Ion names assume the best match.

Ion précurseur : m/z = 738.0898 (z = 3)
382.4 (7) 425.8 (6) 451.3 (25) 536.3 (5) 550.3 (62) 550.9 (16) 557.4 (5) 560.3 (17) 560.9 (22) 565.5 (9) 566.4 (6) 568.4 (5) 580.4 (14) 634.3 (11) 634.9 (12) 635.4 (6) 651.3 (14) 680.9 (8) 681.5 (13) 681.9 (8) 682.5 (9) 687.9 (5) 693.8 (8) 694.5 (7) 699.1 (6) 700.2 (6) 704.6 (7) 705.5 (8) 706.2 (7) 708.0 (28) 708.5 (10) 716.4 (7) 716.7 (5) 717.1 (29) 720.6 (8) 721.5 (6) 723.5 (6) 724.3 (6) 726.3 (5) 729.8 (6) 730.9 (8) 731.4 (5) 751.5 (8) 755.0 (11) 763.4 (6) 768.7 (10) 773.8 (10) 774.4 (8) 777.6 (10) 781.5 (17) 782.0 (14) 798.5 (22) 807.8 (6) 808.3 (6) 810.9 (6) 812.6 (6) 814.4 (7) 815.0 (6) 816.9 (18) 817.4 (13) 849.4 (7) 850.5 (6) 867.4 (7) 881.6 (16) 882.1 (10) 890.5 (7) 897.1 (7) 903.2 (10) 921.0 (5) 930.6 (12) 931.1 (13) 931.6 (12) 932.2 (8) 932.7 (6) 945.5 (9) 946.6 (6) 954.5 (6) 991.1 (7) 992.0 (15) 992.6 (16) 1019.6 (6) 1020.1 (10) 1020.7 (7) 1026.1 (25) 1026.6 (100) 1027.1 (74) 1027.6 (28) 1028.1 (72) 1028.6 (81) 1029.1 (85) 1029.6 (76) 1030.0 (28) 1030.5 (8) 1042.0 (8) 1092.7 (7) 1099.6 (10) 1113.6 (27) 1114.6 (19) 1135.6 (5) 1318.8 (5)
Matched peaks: 451.3 [y1], 550.3 [b5++], 557.4 [y7++], 580.4 [y2 or b3], 634.9 [b7++], 651.3 [y3], 708.0 [b8++], 773.8 [y8++], 781.5 [b9++ or y4-NH3], 798.5 [y4], 816.9 [y9++ or b10++], 881.6 [b11++], 903.2 [y11++], 945.5 [y5], 946.6 [y5 isotope], 1099.6 [b5], 1113.6 [y7], 1114.6 [y7 isotope]
Best match: [+304.2071]-CATSK[+304.2071]PAFFAEK[+304.2071]
Confidence in the match: very strong, 99%
Precursor error: -3.1 ppm
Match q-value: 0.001
Measured neutral mass: 2211.248 Da

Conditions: Biological source: Homo sapiens. The sample: material: cultured cells; mixed conditions: mesothelioma patient-derived cell lines 7T, 8T, 13T and healthy primary control cells. Enzyme: trypsin. Instrument: Orbitrap Fusion Lumos, CID. Fragments were measured at unit resolution, so match them within 0.5 m/z.